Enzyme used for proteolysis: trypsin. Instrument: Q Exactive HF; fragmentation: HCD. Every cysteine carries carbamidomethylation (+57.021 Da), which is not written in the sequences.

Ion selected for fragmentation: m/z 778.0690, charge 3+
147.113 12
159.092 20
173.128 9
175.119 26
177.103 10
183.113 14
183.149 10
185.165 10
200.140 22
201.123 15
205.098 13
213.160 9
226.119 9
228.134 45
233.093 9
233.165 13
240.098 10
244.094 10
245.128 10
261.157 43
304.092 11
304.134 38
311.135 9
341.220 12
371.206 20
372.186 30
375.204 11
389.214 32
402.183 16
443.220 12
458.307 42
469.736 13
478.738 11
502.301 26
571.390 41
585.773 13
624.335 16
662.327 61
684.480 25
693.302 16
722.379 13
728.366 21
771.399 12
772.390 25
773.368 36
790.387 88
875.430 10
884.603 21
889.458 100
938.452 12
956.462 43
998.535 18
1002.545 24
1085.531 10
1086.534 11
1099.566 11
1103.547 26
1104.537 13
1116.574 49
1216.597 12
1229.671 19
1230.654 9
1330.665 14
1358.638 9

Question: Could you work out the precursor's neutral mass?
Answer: Computed: 2331.185 Da. Method: (m/z − 1.00728) × 3.

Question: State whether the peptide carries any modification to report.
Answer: Nope.

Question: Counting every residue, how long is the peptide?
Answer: The peptide is 20 residues long.

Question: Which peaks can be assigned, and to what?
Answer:
| m/z | ion |
|---|---|
| 147.11 | y1 |
| 261.16 | y2 |
| 389.21 | y3 |
| 502.30 | y4 |
| 662.33 | y5 |
| 790.39 | y6 |
| 889.46 | y7 |
| 1002.55 | y8 |
| 1116.57 | y9 |
| 1229.67 | y10 |
| 771.40 | b7 |
| 443.22 | b8++ |
| 956.46 | b9 |
| 478.74 | b9++ |
| 1103.55 | b10 |
| 1330.67 | b12 |
| 722.38 | b13++ |
| 371.21 | y3-H2O |
| 372.19 | y3-NH3 |
| 773.37 | y6-NH3 |
| 1099.57 | y9-NH3 |
| 624.34 | b6-H2O |
| 938.45 | b9-H2O |
| 469.74 | b9-H2O++ |
| 1085.53 | b10-H2O |
| 201.12 | a2 |
| 772.39 | p-NH3+++ |
| 185.17 | int. LV-CO |
| 200.14 | int. LN-CO |
| 213.16 | int. LV |
| 228.13 | int. LN |
| 244.09 | int. EN |
| 341.22 | int. LNL |
| 375.20 | int. FLN |
| 402.18 | int. QCI |
| 1086.53 | b10-H2O isotope |

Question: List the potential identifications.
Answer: EVKGDLENAFLNLVQCIQNK, 99%

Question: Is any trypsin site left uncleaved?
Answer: 1 missed: after K3.

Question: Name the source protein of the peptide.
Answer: Annexin A2 (ANXA2, P04272), residues 247 to 266.